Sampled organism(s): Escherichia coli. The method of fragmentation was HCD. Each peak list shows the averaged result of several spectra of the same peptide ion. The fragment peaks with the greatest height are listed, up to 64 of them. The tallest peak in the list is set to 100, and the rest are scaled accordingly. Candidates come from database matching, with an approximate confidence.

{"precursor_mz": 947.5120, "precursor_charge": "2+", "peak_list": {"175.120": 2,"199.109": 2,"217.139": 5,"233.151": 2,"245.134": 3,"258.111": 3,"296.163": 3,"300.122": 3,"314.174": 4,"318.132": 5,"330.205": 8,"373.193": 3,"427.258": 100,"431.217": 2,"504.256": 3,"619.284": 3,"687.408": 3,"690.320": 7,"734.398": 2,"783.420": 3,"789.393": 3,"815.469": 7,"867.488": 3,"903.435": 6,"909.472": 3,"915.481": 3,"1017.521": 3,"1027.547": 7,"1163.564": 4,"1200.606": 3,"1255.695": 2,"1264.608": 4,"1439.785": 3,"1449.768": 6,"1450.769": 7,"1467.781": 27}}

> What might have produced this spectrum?
STEIKKQPDPETLPPTL - 0.99

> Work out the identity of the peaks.
233.151: y2 | 330.205: y3 | 427.258: y4 | 867.488: y8 | 318.132: b3 | 431.217: b4 | 687.408: b6 | 815.469: b7 | 1027.547: b9 | 1467.781: b13 | 734.398: b13(2+) | 300.122: b3-18 | 1449.768: b13-18 | 1439.785: a13 | 199.109: internal PT | 296.163: internal PPT | 1450.769: b13-18 iso1

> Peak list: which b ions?
b3, b4, b6, b7, b9 and b13.

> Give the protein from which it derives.
Ubiquinone biosynthesis accessory factor UbiK (ubiK, Q46868), residues 80 to 96.